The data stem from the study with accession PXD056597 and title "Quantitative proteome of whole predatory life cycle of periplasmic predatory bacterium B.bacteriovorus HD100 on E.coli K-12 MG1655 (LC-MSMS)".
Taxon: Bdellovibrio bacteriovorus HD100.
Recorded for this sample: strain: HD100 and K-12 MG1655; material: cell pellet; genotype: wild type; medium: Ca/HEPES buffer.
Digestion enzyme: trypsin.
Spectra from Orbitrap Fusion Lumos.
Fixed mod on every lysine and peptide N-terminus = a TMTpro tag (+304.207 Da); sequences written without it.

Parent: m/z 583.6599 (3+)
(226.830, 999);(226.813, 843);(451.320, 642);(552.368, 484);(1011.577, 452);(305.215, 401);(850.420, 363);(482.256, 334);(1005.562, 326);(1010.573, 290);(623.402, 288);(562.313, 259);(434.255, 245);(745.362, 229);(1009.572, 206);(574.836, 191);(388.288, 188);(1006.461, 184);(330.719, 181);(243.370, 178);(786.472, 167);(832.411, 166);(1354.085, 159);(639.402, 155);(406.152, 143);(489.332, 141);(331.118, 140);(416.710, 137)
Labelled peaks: [(451.320, "y_1"), (552.368, "y_2"), (623.402, "y_3"), (786.472, "y_4"), (434.255, "b_1"), (562.313, "b_2"), (850.420, "b_5"), (832.411, "b_5-H2O"), (305.215, "cleaved tag")]
Peptide: EQSSNLYATK
ID confidence: 99%
Alternatives: -
Precursor error: -1.3 ppm; Share of listed intensity explained: 36%; Cleavages seen: 7 of 9; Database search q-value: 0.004; Protein match: Alpha/beta hydrolase superfamily protein (Bd3689, Q6MH67); Organism: Bdellovibrio bacteriovorus; Measured neutral mass: 1747.958 Da